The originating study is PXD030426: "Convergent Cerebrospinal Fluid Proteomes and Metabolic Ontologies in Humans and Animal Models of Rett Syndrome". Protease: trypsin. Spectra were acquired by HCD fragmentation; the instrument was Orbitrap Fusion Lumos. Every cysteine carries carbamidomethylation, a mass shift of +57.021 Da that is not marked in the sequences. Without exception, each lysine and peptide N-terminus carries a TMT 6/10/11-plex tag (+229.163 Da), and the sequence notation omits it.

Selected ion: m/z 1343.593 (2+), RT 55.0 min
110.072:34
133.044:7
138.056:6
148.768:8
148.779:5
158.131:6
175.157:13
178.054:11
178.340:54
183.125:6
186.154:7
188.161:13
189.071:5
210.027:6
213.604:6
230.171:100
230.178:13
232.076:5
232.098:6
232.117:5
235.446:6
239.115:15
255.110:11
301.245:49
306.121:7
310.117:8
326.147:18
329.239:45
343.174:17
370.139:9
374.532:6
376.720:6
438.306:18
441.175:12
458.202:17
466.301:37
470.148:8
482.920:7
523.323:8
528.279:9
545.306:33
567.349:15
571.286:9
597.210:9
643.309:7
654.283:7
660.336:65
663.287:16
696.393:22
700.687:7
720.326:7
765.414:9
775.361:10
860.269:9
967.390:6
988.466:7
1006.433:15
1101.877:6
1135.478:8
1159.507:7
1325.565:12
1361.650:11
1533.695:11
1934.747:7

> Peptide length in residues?
The peptide is 21 residues long.

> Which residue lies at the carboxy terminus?
Alanine, written A.

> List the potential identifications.
VHTECCHGDLLECADDRADLA
Confidence in the match: confident, 99%
Close rivals: nothing close

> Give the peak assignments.
110.072 Imm-H; 133.044 Imm-C(cam); 230.171 intact tag; 232.076 int(CA); 239.115 int(HT); 301.245 a1; 310.117 int(HGD); 329.239 b1; 343.174 int(DRA); 438.306 a2; 458.202 int(ADDR); 466.301 b2; 470.148 int(CHGD); 528.279 y5-NH3; 545.306 y5; 567.349 b3; 643.309 y6-NH3; 660.336 y6; 696.393 b4; 775.361 y7; 1006.433 y9; 1135.478 y10; 1325.565 b9; 1361.650 y12; 1533.695 y14

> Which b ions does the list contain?
b1, b2, b3, b4 and b9.

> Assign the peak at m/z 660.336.
The signal at m/z 660.336 corresponds to y6, namely the last 6 residues (DRADLA), charge 1+.

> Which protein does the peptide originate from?
Albumin (ALB, P02768, Homo sapiens), residues 265 to 285.

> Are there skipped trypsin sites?
1 missed: after R17.